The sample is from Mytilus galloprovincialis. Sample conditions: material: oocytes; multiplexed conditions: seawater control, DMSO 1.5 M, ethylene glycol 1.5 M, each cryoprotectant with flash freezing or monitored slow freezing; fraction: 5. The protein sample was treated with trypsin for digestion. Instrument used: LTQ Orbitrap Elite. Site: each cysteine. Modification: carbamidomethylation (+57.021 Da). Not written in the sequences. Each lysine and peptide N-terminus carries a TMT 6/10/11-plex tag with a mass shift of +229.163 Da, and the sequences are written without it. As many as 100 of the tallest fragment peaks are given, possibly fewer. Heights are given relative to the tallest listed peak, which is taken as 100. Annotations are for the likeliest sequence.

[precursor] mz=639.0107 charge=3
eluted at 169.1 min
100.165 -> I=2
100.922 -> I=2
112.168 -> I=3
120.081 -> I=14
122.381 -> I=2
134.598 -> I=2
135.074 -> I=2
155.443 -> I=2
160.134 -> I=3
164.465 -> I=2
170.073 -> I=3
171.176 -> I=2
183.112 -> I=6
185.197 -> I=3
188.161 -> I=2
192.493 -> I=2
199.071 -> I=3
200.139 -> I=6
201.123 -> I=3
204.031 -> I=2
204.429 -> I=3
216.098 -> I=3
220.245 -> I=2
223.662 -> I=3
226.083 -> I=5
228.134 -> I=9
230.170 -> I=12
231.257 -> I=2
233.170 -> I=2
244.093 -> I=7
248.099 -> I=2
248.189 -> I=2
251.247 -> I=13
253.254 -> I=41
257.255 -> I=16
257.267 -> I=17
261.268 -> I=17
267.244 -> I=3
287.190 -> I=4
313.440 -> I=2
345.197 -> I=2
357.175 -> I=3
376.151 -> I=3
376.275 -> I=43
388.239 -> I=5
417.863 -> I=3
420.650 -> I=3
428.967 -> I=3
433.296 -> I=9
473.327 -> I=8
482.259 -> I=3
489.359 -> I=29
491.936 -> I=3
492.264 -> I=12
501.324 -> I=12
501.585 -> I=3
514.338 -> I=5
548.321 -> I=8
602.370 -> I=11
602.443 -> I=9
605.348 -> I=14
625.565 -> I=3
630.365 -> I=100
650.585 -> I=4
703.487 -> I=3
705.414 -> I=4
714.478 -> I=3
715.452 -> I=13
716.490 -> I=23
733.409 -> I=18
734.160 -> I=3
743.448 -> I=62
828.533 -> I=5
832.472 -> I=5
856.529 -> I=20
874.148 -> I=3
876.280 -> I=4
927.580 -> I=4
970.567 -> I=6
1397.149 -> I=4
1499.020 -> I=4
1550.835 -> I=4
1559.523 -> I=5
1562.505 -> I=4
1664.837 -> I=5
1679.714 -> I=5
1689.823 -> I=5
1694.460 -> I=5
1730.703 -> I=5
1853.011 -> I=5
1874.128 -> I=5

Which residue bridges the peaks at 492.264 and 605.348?
Observed 113.084, residue mass 113.084, matched to leucine or isoleucine (L/I).

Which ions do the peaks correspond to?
[(376.275, "y1 +K"), (433.296, "y2 +G"), (548.321, "y3 +D"), (345.197, "b1 +D"), (492.264, "b2 +F"), (605.348, "b3 +L"), (733.409, "b4 +Q"), (832.472, "b5 +V"), (705.414, "a4"), (120.081, "imm. F"), (230.170, "whole tag")]

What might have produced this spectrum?
1. DFLQVFTESADGK: 99%
Likely also present: GTIEILNEVNLIK (3+), giving b2 388.239, y2 489.359, b3 501.324, y3 602.443, b4 630.365, y4 716.490, b5 743.448, b6 856.529